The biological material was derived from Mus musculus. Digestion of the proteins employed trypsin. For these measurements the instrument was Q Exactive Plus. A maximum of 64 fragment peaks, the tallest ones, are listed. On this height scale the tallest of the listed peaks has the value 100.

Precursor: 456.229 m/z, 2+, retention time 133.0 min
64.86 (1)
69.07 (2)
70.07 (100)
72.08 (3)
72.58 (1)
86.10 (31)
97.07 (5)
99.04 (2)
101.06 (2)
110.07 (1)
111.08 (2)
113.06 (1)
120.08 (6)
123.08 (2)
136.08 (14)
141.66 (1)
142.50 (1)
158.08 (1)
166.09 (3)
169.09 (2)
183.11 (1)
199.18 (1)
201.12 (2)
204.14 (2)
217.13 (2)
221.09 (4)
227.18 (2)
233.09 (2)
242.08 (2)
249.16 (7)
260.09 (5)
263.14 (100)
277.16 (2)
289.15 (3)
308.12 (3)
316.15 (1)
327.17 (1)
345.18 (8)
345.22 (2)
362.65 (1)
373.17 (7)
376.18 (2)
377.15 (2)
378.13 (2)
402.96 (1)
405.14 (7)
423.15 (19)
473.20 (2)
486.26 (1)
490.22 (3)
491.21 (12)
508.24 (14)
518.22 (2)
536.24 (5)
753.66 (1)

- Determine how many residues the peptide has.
  The peptide has 8 residues.

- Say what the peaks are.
  y_1 166.09, y_2 263.14, b_2 221.09, b_3 308.12, b_4 423.15, b_5 536.24, b_4-H2O 405.14, b_5-H2O 518.22, a_5 508.24, internal II-CO 199.18, internal II 227.18, internal GSD-H2O 242.08, internal GSD 260.09, internal SDI 316.15, internal GSDI 373.17, immonium P 70.07, immonium L/I 86.10, immonium F 120.08, immonium Y 136.08

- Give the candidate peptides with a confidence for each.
  YGSDIIPF
Probability correct: 0.99

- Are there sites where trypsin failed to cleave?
  There are none.

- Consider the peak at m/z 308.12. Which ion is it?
  For m/z 308.12, the assignment is b_3: the first 3 residues (YGS), charge 1+.

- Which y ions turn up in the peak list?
  y1 and y2.

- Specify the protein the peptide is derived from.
  X-ray repair cross-complementing protein 5 (Xrcc5, P27641), residues 316 to 323.